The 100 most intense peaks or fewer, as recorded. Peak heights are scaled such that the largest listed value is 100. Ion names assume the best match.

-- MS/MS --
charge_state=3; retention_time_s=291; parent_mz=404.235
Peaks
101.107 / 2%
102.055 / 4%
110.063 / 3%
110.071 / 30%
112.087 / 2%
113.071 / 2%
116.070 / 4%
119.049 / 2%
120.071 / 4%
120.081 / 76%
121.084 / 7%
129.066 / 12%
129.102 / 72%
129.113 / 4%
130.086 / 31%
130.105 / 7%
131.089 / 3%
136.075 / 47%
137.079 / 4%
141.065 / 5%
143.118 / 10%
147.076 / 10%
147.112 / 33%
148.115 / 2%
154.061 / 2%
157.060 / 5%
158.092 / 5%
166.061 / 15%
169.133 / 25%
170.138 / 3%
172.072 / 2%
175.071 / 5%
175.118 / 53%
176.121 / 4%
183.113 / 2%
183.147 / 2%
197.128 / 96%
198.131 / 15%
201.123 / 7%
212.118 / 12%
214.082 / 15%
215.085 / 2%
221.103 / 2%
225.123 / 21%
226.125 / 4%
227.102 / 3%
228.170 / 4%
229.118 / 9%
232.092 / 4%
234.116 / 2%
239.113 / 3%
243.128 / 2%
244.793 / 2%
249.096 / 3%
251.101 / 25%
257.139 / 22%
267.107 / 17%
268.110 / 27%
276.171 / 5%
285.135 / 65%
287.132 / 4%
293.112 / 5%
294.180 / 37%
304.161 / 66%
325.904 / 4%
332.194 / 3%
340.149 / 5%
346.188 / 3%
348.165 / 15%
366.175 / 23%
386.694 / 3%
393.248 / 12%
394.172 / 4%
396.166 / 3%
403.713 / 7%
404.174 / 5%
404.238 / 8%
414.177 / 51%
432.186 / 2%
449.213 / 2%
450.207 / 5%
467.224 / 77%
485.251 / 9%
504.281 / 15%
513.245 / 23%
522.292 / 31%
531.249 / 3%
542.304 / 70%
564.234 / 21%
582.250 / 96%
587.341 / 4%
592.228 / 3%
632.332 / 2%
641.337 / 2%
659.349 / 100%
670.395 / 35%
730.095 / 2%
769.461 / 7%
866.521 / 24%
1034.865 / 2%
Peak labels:
175.118,y1
346.188,y3
542.304,y5
670.395,y6
769.461,y7
866.521,y8
175.071,b2
232.092,b3
158.092,y1-NH3
157.060,b2-H2O
214.082,b3-H2O
147.076,a2
101.107,immonium K
112.087,immonium R-NH3
129.113,immonium R
176.121,y1 iso1
215.085,b3-H2O iso1
Shortlist:
1. SSGIPVKPVNGR (confidence 90%)
PTMs: none | Chemical formula: C52H91N17O16 | Calculated mass: 1209.6830 Da | Precursor neutral mass: 1209.683 Da | Residues whose order the peaks leave open: P8-V9, N10-G11

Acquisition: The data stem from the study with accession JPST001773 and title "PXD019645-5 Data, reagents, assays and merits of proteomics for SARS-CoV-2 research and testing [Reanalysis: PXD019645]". The protease here was trypsin. Instrument for these spectra: Orbitrap Fusion Lumos.